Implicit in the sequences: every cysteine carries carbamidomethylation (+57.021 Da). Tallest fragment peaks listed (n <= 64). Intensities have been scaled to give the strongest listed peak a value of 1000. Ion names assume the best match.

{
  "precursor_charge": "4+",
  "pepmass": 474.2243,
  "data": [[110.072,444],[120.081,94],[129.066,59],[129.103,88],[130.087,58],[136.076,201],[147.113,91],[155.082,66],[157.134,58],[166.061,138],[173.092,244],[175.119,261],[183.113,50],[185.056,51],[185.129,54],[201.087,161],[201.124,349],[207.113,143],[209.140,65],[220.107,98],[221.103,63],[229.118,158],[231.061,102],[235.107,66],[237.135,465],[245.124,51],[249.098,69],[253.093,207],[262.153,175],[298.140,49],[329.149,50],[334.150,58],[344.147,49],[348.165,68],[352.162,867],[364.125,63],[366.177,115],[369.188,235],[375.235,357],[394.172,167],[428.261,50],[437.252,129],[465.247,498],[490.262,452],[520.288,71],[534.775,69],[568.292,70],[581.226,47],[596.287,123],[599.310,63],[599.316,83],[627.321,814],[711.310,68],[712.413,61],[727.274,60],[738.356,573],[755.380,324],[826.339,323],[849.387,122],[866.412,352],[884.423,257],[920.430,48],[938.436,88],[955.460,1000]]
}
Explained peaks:
175.119,y1
262.153,y2
375.235,y3
490.262,y4
627.321,y5
755.380,y6
884.423,y7
955.460,y8
534.775,y9++
237.135,b2
352.162,b3
465.247,b4
596.287,b5
711.310,b6
826.339,b7
245.124,y2-NH3
738.356,y6-NH3
369.188,y6-H2O++
866.412,y7-H2O
938.436,y8-NH3
334.150,b3-H2O
209.140,a2
437.252,a4
568.292,a5
157.134,internal-IA-CO
173.092,internal-AE-CO
183.113,internal-IS-H2O
185.129,internal-IA
201.087,internal-AE
201.124,internal-IS
229.118,internal-DI
231.061,internal-DD
253.093,internal-HD
329.149,internal-AEQ
344.147,internal-DDI
366.177,internal-HDI
110.072,Imm-H
Assignment: VHDIMDDIAEQHDISR [99%]
Modifications: none | Formula: C78H124N24O29S | Monoisotopic mass: 1892.8687 Da | Precursor error: -0.3 ppm | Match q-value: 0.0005 | Observed mass: 1892.868 Da

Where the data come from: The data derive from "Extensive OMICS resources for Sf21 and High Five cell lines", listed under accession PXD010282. Organisms in this study: Spodoptera frugiperda and Trichoplusia ni. Recorded for this sample: strain: Sf21; material: cells; extract: tryptic peptides, high pH reversed-phase prefractionated; method: MaxQuant Andromeda peak list, HCD FTMS. enzyme=trypsin. Charge deconvolution was applied to those fragments whose charge was readable.